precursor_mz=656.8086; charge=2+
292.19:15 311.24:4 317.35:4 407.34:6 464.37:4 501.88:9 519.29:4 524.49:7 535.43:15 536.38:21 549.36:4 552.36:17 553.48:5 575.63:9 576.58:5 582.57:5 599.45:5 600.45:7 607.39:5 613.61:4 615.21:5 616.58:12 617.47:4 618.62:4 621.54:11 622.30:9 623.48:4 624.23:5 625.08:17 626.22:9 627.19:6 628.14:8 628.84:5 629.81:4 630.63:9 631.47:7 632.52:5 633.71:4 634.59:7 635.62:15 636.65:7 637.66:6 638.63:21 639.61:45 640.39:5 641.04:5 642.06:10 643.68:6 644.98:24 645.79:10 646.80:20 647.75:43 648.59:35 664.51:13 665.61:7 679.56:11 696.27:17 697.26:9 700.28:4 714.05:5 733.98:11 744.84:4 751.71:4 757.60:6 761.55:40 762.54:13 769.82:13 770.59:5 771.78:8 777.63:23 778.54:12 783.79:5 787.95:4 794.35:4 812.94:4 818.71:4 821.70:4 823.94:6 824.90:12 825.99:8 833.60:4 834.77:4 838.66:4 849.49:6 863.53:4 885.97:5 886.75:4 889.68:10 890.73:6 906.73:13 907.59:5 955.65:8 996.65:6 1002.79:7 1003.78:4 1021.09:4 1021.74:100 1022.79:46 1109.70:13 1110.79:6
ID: YQDEIEAM[Oxidation]IGK (prob. 0.99)
PTMs: oxidation on M8
Elemental formula: C56H89N13O21S
Theoretical neutral mass: 1311.6017 Da
Mass error: +0.7 ppm
Matched intensity: 39%
Cleavages seen: 9 of 10
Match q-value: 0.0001
Precursor neutral mass: 1311.603 Da
Annotation: y9 (1021.74), y9 iso1 (1022.79), precursor-H2O^2 (647.75), b6-NH3 (761.55), y7 (777.63), b4 (536.38), b2 (292.19), y5 (535.43), y6 (664.51), b6-NH3 iso1 (762.54), b9 (1109.70), y8 (906.73), y10^2 (575.63), y6 iso1 (665.61), b3 (407.34), b9 iso1 (1110.79), b7 (849.49), b8 (996.65), y8 iso1 (907.59), y4 (464.37), y3 (317.35), b4-NH3 (519.29)

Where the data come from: organism=Selaginella moellendorffii. Recorded for this sample: run type: fraction series; material: green tissue; extract: native protein extract, size exclusion chromatography; fraction: SEC fraction 20. Enzyme used for proteolysis: trypsin. Mass spectrometer: Orbitrap Fusion Lumos. Fragment m/z values are accurate only to about 0.5.